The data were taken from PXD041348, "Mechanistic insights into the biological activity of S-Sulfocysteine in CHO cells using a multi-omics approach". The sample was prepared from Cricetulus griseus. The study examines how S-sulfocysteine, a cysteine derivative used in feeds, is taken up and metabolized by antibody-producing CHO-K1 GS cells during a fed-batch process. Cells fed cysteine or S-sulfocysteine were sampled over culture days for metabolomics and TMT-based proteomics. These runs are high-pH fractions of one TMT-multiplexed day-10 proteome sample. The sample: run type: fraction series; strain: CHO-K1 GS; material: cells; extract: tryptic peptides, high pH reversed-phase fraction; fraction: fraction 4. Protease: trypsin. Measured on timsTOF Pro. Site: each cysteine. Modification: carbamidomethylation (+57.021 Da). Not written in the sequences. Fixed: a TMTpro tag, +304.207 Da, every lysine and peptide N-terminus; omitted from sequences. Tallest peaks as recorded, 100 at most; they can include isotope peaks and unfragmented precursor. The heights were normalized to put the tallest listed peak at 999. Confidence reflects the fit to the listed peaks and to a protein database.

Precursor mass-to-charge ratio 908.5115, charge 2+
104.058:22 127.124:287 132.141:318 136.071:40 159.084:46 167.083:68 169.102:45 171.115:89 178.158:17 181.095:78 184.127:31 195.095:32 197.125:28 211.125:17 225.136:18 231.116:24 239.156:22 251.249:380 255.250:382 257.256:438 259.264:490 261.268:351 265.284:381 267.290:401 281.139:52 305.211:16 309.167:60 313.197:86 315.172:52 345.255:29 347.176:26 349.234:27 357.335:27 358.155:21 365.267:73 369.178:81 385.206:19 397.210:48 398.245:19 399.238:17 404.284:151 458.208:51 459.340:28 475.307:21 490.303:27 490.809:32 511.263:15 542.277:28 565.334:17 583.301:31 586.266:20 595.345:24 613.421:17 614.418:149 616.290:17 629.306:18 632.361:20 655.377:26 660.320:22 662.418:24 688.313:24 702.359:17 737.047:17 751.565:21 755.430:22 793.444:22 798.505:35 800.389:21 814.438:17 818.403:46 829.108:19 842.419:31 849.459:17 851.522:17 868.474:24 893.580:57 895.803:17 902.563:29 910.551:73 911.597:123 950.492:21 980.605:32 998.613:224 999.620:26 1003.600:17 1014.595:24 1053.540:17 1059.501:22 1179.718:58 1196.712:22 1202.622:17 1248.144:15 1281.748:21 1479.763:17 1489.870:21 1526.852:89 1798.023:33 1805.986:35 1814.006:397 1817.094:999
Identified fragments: 127.124 (tag reporter); 132.141 (tag reporter); 305.211 (tag ion); 404.284 (b1); 614.418 (b3); 798.505 (b5); 800.389 (y8-H2O); 818.403 (y8); 893.580 (b6-H2O); 911.597 (b6); 980.605 (b7-H2O); 998.613 (b7); 999.620 (b7 M+1); 1196.712 (b9); 1202.622 (y12); 1526.852 (b12)
Top candidate: VPLPSLSPTMQAGTI 0.75; or something unlisted 0.25
Observed mass: 1815.008 Da